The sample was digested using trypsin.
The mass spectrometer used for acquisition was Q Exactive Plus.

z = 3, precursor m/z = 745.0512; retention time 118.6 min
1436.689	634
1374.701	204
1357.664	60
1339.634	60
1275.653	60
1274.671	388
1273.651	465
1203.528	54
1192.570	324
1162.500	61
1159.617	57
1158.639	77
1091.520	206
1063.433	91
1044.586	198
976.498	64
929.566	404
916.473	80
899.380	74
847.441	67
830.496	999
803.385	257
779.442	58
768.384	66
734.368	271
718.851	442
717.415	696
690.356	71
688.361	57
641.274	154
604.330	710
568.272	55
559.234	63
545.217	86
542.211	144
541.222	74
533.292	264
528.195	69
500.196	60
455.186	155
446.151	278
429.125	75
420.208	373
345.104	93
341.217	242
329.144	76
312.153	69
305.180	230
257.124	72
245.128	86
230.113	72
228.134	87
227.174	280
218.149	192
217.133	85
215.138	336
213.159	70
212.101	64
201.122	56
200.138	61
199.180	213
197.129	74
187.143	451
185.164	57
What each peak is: y12 (1436.689), y12^2 (718.851), y10 (1192.570), y6 (734.368), internal NLI (341.217), y9 (1091.520), b5-NH3 (455.186), b3 (230.113), y13^2 (768.384), b3-H2O (212.101), y8 (976.498), y11 (1339.634), b8-H2O (779.442), b6-NH3 (568.272)
Best candidate: AGTQNLIVPFTDEISQDKEK
Confidence: fairly high
Competing matches: -
Mass error: +2.0 ppm | Intensity explained: 22% | Backbone bonds with an ion: 8 of 19 | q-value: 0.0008 | From protein: von Willebrand factor A domain-related protein (PBANKA_1228900, A0A509AUQ1) | Taxon: Plasmodium berghei | Residues the ladder does not order: A1-T3, Q4-I7, E13-I14, S15-K20